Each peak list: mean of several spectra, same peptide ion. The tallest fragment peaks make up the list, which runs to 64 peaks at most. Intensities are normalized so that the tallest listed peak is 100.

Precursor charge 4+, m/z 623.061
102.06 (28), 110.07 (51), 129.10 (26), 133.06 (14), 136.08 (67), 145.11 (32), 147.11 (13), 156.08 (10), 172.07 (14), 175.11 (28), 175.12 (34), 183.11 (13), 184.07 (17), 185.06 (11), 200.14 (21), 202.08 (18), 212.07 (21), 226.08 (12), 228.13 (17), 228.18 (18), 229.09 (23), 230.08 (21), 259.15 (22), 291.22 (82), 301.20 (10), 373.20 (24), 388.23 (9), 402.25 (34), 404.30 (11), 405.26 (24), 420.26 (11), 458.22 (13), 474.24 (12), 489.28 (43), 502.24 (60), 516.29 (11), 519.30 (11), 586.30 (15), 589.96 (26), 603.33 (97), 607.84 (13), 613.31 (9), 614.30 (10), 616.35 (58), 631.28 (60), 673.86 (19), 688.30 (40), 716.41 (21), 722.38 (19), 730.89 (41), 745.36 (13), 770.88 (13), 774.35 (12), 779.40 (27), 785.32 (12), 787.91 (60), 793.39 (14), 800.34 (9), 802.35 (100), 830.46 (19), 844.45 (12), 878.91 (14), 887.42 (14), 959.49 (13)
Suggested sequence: [iTRAQ4plex]-NNEEGNLNNDK[iTRAQ4plex]ENINSNIR, very high
PTMs: an iTRAQ 4-plex tag on the N-terminus and an iTRAQ 4-plex tag on K11
Calculated monoisotopic mass: 2488.2146 Da
Order not fixed by the main ion series: N17-I18
Fragment matches: 175.12 [y(1)+] | 402.25 [y(3)+] | 489.28 [y(4)+] | 603.33 [y(5)+] | 716.41 [y(6)+] | 830.46 [y(7)+] | 959.49 [y(8)+] | 616.35 [y(9)++] | 673.86 [y(10)++] | 730.89 [y(11)++] | 787.91 [y(12)++] | 844.45 [y(13)++] | 259.15 [b(1)+] | 373.20 [b(2)+] | 502.24 [b(3)+] | 631.28 [b(4)+] | 688.30 [b(5)+] | 802.35 [b(6)+] | 887.42 [b(13)++] | 586.30 [y(5)-NH3+] | 607.84 [y(9)-NH3++] | 722.38 [y(11)-NH3++] | 779.40 [y(12)-NH3++] | 785.32 [b(6)-NH3+] | 878.91 [b(13)-NH3++] | 474.24 [a(3)+] | 774.35 [a(6)+] | 172.07 [int(GN)] | 184.07 [int(NS-H2O)] | 200.14 [int(NL-CO)] | 202.08 [int(NS)] | 228.13 [int(NL)] | 229.09 [int(NN)] | 230.08 [int(ND)] | 388.23 [int(DK[iTRAQ4plex])] | 516.29 [int(K[iTRAQ4plex]EN)] | 102.06 [imm E] | 145.11 [intact tag]

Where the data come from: The sample was taken from Plasmodium falciparum. Precursors were fragmented using HCD.